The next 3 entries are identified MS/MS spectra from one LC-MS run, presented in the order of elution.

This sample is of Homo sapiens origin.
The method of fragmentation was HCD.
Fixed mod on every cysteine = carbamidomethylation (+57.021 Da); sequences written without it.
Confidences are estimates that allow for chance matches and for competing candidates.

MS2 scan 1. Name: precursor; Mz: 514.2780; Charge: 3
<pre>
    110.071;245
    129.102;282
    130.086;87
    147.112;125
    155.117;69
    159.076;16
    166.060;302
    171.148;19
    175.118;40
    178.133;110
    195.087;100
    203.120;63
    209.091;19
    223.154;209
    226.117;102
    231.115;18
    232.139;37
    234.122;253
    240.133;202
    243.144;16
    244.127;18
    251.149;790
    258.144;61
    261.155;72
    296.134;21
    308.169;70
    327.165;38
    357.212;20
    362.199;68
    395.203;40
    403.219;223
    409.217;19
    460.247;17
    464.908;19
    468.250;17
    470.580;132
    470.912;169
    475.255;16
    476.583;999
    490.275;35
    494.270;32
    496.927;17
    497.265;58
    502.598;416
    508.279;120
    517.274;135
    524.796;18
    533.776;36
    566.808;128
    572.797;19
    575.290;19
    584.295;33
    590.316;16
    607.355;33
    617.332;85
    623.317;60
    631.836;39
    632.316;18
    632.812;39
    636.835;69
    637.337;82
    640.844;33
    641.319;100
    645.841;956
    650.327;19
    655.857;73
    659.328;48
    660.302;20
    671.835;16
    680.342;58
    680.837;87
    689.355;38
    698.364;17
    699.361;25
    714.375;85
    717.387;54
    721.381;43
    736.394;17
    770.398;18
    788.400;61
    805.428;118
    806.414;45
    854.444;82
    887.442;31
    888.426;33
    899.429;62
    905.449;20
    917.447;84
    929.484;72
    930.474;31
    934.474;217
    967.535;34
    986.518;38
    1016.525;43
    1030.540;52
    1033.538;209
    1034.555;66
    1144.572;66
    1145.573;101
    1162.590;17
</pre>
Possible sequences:
  IHGTVAADPGQHIPK	fairly high
Theoretical neutral mass: 1539.8158 Da
Bond coverage: 6 of 14
Fragment ions:
110.07: H immonium
129.10: y1-H2O
130.09: y1-NH3
147.11: y1
223.15: a2
240.13: internal GTV-H2O
251.15: b2
258.14: internal GTV
296.13: internal HGT
308.17: b3
395.20: internal HGTV
409.22: b4
476.58: y14³⁺
490.28: b5-H2O
508.28: b5
517.27: y10²⁺
566.81: y11²⁺
617.33: y12²⁺
636.84: y13-H2O²⁺
637.34: y13-H2O²⁺ isotope
645.84: y13²⁺
689.36: b14-NH3²⁺
714.38: y14²⁺
1016.53: y10-NH3
1033.54: y10

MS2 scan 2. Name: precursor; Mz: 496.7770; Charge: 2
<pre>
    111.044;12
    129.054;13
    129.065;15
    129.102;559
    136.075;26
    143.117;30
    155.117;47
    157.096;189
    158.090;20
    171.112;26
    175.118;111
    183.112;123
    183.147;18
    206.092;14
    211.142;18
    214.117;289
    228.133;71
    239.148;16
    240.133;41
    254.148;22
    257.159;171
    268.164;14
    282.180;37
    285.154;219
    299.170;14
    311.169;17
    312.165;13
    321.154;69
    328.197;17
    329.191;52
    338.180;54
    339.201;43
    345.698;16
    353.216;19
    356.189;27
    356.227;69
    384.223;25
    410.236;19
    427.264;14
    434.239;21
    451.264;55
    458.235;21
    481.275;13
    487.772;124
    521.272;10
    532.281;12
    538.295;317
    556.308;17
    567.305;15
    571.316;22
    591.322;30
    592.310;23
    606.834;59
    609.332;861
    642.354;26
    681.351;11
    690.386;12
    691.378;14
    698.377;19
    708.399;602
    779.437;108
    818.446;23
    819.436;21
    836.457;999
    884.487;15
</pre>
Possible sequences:
  GVGAVASLYR	high
Theoretical neutral mass: 991.5451 Da
Bond coverage: 8 of 9
Protein: RNA binding protein fox-1 homolog 2 (RBFOX2, O43251)
Species: Homo sapiens
Fragment ions:
129.07: internal GA
129.10: a2
136.08: Y immonium
143.12: internal AV-CO
157.10: b2
158.09: y1-NH3
171.11: internal AV
175.12: y1
214.12: b3
228.13: internal VGA
257.16: a4
285.15: b4
299.17: internal GAVA
321.15: y2-NH3
338.18: y2
345.70: y6-H2O²⁺
356.23: a5
384.22: b5
434.24: y3-NH3
451.26: y3
487.77: parent-H2O²⁺
521.27: y4-NH3
538.30: y4
591.32: y5-H2O
592.31: y5-NH3
609.33: y5
690.39: y6-H2O
691.38: y6-NH3
708.40: y6
779.44: y7
819.44: y8-NH3
836.46: y8

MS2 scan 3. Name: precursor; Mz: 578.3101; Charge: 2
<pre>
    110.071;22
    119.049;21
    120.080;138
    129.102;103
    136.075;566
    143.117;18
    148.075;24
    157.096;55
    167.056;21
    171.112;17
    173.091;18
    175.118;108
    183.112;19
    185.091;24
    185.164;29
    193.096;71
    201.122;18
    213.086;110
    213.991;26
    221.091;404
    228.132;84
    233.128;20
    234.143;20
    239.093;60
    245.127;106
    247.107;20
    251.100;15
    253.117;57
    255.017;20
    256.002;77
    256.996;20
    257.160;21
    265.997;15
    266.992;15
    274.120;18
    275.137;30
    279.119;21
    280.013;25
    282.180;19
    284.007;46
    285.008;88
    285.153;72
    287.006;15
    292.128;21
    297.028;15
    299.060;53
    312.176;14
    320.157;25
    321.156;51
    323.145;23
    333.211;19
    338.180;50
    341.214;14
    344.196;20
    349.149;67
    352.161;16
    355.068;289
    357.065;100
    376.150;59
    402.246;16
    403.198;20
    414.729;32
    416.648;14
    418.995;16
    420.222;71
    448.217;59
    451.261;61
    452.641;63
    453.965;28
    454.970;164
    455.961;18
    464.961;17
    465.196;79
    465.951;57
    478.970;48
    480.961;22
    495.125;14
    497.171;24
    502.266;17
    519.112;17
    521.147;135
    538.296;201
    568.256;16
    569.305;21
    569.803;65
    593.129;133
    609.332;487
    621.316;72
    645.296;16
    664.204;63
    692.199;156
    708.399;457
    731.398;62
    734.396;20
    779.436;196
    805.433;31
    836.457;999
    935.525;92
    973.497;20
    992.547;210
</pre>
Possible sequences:
  YGVGAVASLYR	high
Theoretical neutral mass: 1154.6084 Da
Bond coverage: 10 of 10
Protein: RNA binding protein fox-1 homolog 2 (RBFOX2, O43251)
Species: Homo sapiens
Fragment ions:
129.10: internal GV-CO
136.08: Y immonium
143.12: internal AV-CO
157.10: internal GV
171.11: internal AV
175.12: y1
183.11: internal SL-H2O
193.10: a2
201.12: internal SL
221.09: b2
228.13: internal VGA
285.15: internal GVGA
320.16: b3
321.16: y2-NH3
338.18: y2
420.22: a5
448.22: b5
451.26: y3
538.30: y4
569.31: parent-H2O²⁺
609.33: y5
708.40: y6
779.44: y7
836.46: y8
935.53: y9
992.55: y10